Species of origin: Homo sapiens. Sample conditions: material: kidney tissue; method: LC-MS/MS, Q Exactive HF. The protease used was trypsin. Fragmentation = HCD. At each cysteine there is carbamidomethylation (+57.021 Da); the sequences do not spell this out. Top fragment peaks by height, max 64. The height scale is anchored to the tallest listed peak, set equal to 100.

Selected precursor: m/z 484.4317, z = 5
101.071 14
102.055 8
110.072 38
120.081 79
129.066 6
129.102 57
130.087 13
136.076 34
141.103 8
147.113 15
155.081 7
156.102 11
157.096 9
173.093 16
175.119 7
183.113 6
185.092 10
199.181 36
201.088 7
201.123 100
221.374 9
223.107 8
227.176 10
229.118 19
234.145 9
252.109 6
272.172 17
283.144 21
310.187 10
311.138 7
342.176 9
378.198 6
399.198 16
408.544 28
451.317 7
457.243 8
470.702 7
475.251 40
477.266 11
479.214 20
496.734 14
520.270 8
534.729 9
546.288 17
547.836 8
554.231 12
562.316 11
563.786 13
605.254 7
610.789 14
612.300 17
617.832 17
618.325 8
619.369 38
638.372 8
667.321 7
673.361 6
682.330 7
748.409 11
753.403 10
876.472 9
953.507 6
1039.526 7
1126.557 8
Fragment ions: 147.113 [y1]; 234.145 [y2]; 378.198 [y4]; 475.251 [y5]; 546.288 [y6]; 342.176 [y7(2+)]; 399.198 [y9(2+)]; 479.214 [y10(2+)]; 229.118 [b2]; 610.789 [b10(2+)]; 129.102 [y1-H2O]; 130.087 [y1-NH3]; 457.243 [y5-H2O]; 470.702 [y10-NH3(2+)]; 534.729 [y11-NH3(2+)]; 201.123 [a2]; 155.081 [internal-PG]; 252.109 [internal-GGH]; 283.144 [internal-FY-CO]; 311.138 [internal-FY]; 667.321 [internal-PFHGDI]; 101.071 [Imm-Q]; 110.072 [Imm-H]; 120.081 [Imm-F]; 136.076 [Imm-Y]
Plausible peptides:
- DIFYKPFHGDIQCGGHAPGSSK 0.99
PTMs: only the fixed ones; Elemental formula: C108H156N30O32S; Theoretical neutral mass: 2417.1223 Da; Precursor error: -0.1 ppm; Explained intensity: 56%; Cleavages seen: 10 of 21; Protein match: Plexin-B2 (PLXNB2, O15031); Precursor neutral mass: 2417.122 Da; Order taken from the database: D1-I2, F3-D10, I11-Q12, G19-S20
Looks chimeric with: ILPSYQEPHLPR (3+), giving 175.119 [y1]; 227.176 [b2]; 272.172 [y2]; 619.369 [y5]; 748.409 [y6]; 876.472 [y7]; 1039.526 [y8]; 1126.557 [y9]